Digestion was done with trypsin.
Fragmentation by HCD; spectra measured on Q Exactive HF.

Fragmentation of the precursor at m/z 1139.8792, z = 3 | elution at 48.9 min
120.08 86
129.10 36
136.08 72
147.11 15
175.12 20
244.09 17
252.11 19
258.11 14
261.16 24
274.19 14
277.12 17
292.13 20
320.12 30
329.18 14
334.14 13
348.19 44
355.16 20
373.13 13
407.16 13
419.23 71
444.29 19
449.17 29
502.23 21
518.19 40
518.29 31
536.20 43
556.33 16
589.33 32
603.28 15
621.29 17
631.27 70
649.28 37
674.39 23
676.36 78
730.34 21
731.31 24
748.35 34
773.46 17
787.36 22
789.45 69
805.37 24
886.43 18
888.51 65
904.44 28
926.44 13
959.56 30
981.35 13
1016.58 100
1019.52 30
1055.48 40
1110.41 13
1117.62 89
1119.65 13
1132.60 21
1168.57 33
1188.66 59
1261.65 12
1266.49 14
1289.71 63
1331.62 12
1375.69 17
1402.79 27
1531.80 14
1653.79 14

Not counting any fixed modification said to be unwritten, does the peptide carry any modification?
No, there is none to report.

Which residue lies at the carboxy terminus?
Arginine, R.

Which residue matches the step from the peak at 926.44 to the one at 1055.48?
Observed 129.04, residue mass 129.04, matched to glutamate (E).

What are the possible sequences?
  HNPEFTSIEIYQAYADYNELMDVTEGIVR, very likely

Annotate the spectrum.
120.08 immonium F, 136.08 immonium Y, 175.12 y1, 252.11 b2, 274.19 y2, 329.18 y6-NH3 2+, 407.16 internal YNE, 444.29 y4, 730.34 b12 2+, 926.44 b8, 1019.52 y9, 1055.48 b9, 1132.60 y10, 1168.57 b10, 1261.65 y11, 1331.62 b11, 1375.69 y12, 1653.79 y14

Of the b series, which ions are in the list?
b2, b8, b9, b10, b11 and b12.